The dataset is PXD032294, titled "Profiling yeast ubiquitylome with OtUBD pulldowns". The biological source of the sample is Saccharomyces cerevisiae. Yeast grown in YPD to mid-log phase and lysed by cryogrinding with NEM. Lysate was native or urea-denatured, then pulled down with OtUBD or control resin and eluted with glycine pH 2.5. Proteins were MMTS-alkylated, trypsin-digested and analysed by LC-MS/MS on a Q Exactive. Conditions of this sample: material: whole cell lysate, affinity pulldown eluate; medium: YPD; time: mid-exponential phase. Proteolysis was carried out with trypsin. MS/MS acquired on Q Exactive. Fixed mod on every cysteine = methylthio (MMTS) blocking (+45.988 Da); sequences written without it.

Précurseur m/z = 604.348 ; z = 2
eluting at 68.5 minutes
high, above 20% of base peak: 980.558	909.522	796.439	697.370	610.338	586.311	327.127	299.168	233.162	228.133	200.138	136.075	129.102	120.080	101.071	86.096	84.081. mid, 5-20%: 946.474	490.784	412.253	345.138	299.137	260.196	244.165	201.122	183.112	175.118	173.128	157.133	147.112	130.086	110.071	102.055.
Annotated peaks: y1 +R at 175.118; y6 at 610.338; y7 +S at 697.370; y8 +V at 796.439; y9 +L at 909.522; y10 +A at 980.558; y10 2+ at 490.784; b2 +NL at 228.133; b3 +A at 299.168; b4 +L at 412.253; a2 at 200.138; Imm-L/I at 86.096; Imm-H at 110.071
First choice: NLALVSHGGAIR
Estimated confidence: near certain, 99%
Competing matches: none found
Modifications: none
Formula: C52H90N18O15
Protein: Broad-specificity phosphatase YOR283W (YOR283W, Q12040)
Organism: Saccharomyces cerevisiae
Observed mass: 1206.681 Da
Order not shown by the fragments: N1-L2, H7-I11